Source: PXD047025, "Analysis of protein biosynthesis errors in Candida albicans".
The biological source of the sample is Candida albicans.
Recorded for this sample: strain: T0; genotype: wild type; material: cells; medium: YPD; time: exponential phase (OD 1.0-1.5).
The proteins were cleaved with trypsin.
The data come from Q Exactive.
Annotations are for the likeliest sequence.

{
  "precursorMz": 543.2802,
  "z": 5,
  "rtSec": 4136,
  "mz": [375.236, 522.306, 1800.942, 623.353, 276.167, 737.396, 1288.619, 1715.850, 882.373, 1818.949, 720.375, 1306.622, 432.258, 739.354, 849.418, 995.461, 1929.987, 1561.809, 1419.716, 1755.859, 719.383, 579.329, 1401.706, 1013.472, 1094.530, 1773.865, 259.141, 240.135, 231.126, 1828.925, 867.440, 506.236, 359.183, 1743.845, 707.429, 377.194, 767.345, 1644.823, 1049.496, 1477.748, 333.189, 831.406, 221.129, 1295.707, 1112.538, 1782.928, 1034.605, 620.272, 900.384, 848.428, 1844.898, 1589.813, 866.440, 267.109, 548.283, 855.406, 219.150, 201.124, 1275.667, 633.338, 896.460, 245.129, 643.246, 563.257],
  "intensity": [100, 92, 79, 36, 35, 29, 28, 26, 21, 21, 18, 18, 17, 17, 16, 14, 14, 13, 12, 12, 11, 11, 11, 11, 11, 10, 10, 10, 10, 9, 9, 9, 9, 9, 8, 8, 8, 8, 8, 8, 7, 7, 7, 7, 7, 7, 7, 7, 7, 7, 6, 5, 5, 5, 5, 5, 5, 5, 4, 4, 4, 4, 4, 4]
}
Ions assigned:
| m/z | ion |
|---|---|
| 276.17 | y(2) |
| 375.24 | y(3) |
| 522.31 | y(4) |
| 623.35 | y(5) |
| 737.40 | y(6) |
| 866.44 | y(7) |
| 900.38 | b(8) |
| 1013.47 | b(9) |
| 1112.54 | b(10) |
| 1306.62 | b(11) |
| 1419.72 | b(12) |
| 867.44 | b(15) 2+ |
| 259.14 | y(2)-NH3 |
| 719.38 | y(6)-H2O |
| 720.38 | y(6)-NH3 |
| 848.43 | y(7)-H2O |
| 849.42 | y(7)-NH3 |
| 1275.67 | y(11)-H2O |
| 240.14 | b(2)-H2O |
| 377.19 | b(3)-H2O |
| 506.24 | b(4)-H2O |
| 563.26 | b(5)-H2O |
| 767.35 | b(7)-H2O |
| 882.37 | b(8)-H2O |
| 995.46 | b(9)-H2O |
| 1094.53 | b(10)-H2O |
| 1288.62 | b(11)-H2O |
| 1401.71 | b(12)-H2O |
| 1644.82 | b(14)-H2O |
| 1715.85 | b(15)-H2O |
| 1828.93 | b(16)-H2O |
| 201.12 | internal VT |
| 267.11 | internal HE |
ID: EKHEGGFDLVH(+57.02)IKDALENTFVTR
Certainty: 0.80
Runners-up: EKHEGGFDLVHIKD(+57.02)ALENTFVTR (prob. 0.05); anything else (prob. 0.15)
These differ only in where the modification sits.